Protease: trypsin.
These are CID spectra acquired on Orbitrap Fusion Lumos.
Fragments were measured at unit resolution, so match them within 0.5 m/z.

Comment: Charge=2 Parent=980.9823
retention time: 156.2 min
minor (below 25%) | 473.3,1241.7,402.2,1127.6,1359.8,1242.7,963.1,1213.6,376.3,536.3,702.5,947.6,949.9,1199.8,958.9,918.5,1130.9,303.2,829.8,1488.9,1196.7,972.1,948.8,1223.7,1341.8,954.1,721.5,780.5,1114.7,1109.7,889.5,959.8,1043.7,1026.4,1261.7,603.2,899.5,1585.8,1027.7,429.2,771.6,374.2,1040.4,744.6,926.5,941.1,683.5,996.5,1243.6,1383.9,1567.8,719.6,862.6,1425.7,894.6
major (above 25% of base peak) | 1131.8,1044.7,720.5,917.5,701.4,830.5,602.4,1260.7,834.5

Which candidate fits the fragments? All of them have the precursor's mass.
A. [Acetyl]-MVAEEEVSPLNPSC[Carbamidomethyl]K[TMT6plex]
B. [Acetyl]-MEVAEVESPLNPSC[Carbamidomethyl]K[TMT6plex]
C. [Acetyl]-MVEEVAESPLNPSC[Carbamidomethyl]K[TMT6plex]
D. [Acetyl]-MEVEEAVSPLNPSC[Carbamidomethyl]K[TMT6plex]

Best fit: B
Matched fragment ions of the b and y series: 19 for A, 25 for B, 18 for C and 18 for D.

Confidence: 99%
Fragment annotation:
303.2: b2
374.2: a3
376.3: y1
402.2: b3
473.3: b4
536.3: y2
602.4: b5
603.2: b5 M+1
683.5: b6-18
701.4: b6
720.5: y4
721.5: y4 M+1
771.6: y12-18^2
780.5: y12^2
830.5: b7
834.5: y5
889.5: a8
899.5: b8-18
917.5: b8
918.5: b8 M+1
947.6: y6
948.8: y6 M+1
972.1: precursor-18^2
996.5: b9-18
1044.7: y7
1109.7: b10-18
1114.7: y8-17
1127.6: b10
1131.8: y8
1213.6: a11
1223.7: b11-18
1241.7: b11
1260.7: y9
1261.7: y9 M+1
1341.8: y10-18
1359.8: y10
1425.7: b13
1488.9: y11
1567.8: b14-18
1585.8: b14